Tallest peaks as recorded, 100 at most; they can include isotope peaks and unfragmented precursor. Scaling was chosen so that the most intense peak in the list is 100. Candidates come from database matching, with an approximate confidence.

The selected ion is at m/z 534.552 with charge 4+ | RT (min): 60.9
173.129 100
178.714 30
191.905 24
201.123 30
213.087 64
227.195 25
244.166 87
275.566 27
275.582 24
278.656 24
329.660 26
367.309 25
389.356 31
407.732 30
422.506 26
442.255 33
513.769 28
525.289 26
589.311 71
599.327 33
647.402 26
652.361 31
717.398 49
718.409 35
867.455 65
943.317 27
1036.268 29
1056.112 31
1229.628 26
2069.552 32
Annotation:
mz,ion
244.166,y2 +PK
589.311,b5
717.398,b6 +K
407.732,b7²⁺ +P
513.769,b9²⁺ +PD
652.361,y12-H2O²⁺
Match: IFRGDKPPDLGEVEKPLPK (fairly high, 90%)
Monoisotopic mass: 2134.1786 Da; Matched intensity: 27%; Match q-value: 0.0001; Species: Sparus aurata

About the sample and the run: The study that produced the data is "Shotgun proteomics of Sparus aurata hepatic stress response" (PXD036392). Derived from Sparus aurata. Experimental condition: material: liver; trial: overcrowding; time: 54 days. Digestion enzyme: trypsin. Run on Q Exactive.